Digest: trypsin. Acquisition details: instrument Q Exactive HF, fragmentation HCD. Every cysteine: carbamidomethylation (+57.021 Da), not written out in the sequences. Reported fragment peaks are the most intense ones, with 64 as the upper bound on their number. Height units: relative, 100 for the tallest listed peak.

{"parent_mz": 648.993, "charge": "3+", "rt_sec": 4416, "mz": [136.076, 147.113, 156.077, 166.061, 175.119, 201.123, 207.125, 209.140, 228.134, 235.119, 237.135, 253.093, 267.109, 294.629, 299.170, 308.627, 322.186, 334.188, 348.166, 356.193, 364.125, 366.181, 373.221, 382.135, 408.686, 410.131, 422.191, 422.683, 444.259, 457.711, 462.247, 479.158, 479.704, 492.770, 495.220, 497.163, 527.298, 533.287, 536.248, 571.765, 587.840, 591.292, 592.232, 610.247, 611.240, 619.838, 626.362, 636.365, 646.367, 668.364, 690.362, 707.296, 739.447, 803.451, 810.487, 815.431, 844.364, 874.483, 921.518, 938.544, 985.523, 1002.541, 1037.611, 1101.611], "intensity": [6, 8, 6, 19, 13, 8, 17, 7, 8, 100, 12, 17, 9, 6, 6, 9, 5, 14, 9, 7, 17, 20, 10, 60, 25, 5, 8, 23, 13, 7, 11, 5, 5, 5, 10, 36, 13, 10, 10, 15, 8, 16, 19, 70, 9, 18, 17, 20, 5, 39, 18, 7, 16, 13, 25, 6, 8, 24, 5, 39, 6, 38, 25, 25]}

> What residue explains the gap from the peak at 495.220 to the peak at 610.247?
The observed gap, 115.027, agrees with the residue mass of aspartate (D), 115.027.

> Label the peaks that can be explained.
235.119 int. PH | 610.247 b_5 | 382.135 int. DHE | 668.364 y_12(2+) | 938.544 y_9-CH4SO | 1002.541 y_9 | 497.163 int. DHED | 1037.611 y_10-CH4SO | 810.487 y_8-CH4SO | 1101.611 y_10 | 874.483 y_8 | 422.683 b_7(2+) | 366.181 b_3 | 636.365 y_12-CH4SO(2+) | 592.232 b_5-H2O | 690.362 y_6 | 619.838 y_11(2+) | 207.125 int. PH-CO | 626.362 y_6-CH4SO | 253.093 int. DH | 364.125 int. DHE-H2O | 739.447 y_7-CH4SO | 591.292 y_5 | 571.765 b_10(2+) | 334.188 int. PHV | 527.298 y_5-CH4SO | 444.259 y_4 | 803.451 y_7 | 175.119 y_1 | 237.135 int. HV | 462.247 int. PHVQ | 373.221 y_3 | 495.220 b_4 | 533.287 int. PHVQA | 536.248 b_9(2+) | 267.109 int. HE | 348.166 b_3-H2O | 201.123 a_2 | 587.840 y_11-CH4SO(2+) | 228.134 int. VQ | 844.364 b_7 | 356.193 y_3-NH3 | 707.296 b_6 | 209.140 int. HV-CO | 985.523 y_9-NH3 | 299.170 int. VQA | 492.770 y_9-H2O(2+) | 646.367 int. PHVQAL

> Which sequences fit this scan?
IDHEDPHVQALVM[Oxidation]APTR [99%]

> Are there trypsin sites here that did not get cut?
No, none.

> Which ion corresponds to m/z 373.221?
m/z 373.221 = y_3; the last 3 residues (PTR), charge 1+.

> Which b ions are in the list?
b3, b4, b5, b6, b7, b9 and b10.